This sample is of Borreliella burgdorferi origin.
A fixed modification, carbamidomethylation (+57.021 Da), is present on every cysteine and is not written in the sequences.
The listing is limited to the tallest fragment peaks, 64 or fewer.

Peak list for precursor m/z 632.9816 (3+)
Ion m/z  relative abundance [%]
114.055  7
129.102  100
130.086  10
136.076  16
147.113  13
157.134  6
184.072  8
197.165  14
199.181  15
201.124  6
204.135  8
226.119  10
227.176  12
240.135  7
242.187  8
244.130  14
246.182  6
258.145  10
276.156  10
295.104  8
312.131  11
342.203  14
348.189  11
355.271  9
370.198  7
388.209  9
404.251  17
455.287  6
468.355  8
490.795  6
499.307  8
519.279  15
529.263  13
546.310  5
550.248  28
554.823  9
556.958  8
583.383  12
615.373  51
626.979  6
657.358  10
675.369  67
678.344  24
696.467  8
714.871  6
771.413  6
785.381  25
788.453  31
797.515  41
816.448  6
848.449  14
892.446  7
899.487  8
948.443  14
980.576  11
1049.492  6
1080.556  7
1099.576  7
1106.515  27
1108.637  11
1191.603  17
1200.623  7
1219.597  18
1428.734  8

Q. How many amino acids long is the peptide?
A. It contains 18 residues.

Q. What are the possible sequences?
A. (+42.01)-ADGTRLEYTGIKSDGSGK
Chance of being right: 99%

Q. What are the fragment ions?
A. 114.055 [b1] | 129.102 [y1-18] | 130.086 [y1-17] | 136.076 [immonium Y] | 147.113 [y1] | 204.135 [y2] | 348.189 [y4] | 550.248 [y6] | 556.958 [y16^3] | 626.979 [p-18^3] | 678.344 [y7] | 785.381 [b7] | 848.449 [y9] | 892.446 [y17^2] | 948.443 [b8] | 1049.492 [b9] | 1106.515 [b10] | 1191.603 [a11] | 1219.597 [b11]